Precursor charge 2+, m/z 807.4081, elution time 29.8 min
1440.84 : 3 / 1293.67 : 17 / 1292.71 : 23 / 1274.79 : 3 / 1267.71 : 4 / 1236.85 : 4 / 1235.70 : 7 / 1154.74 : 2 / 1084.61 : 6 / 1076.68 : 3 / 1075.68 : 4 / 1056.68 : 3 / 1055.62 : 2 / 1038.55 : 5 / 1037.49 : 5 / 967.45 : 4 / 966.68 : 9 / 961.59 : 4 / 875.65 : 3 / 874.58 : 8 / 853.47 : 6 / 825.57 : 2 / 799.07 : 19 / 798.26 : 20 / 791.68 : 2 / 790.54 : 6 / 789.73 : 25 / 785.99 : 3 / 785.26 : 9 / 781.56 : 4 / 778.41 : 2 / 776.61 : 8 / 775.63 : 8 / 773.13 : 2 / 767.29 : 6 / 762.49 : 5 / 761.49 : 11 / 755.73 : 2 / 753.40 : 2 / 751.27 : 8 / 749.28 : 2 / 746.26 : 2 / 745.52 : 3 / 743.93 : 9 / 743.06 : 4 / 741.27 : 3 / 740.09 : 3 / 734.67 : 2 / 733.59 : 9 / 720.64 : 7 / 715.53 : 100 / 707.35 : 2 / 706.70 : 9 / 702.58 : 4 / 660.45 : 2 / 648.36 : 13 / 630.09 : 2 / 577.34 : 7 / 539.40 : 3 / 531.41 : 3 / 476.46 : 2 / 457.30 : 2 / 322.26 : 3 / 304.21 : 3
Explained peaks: 476.46 (y4), 577.34 (y5), 648.36 (y6), 761.49 (y7), 874.58 (y8), 961.59 (y9), 1075.68 (y10), 1235.70 (y11), 1292.71 (y12), 715.53 (y13 2+), 322.26 (b3), 539.40 (b5), 853.47 (b8), 966.68 (b9), 1037.49 (b10), 1267.71 (b12), 706.70 (y13-H2O 2+), 304.21 (b3-H2O), 798.26 (p-H2O 2+), 762.49 (y7 M+1), 875.65 (y8 M+1), 1076.68 (y10 M+1), 1236.85 (y11 M+1), 1293.67 (y12 M+1)
Best match: IAHGC(cam)NSILATETAR
ID confidence: 99%
Also possible: none close
Chemical formula: C66H112N22O23S
Precursor mass error: +1.6 ppm
Cleavages seen: 11 of 14
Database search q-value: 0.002
Cleavage: one end was not made by the enzyme
Stretches of unproven order: I1-A2, T13-R15

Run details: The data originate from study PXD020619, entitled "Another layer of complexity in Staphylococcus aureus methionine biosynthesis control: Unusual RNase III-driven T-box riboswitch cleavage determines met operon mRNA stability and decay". Derived from Staphylococcus aureus subsp. aureus str. Newman. Sample details: strain: Newman; material: cells; medium: chemically defined medium without methionine; treatment: methionine addition after methionine deprivation; dose: 10 mM methionine; time: 240 min after methionine addition; method: Orbitrap Elite, label-free. The protein sample was treated with trypsin for digestion. Tandem mass spectra were obtained by CID. Fragment m/z values are accurate only to about 0.5.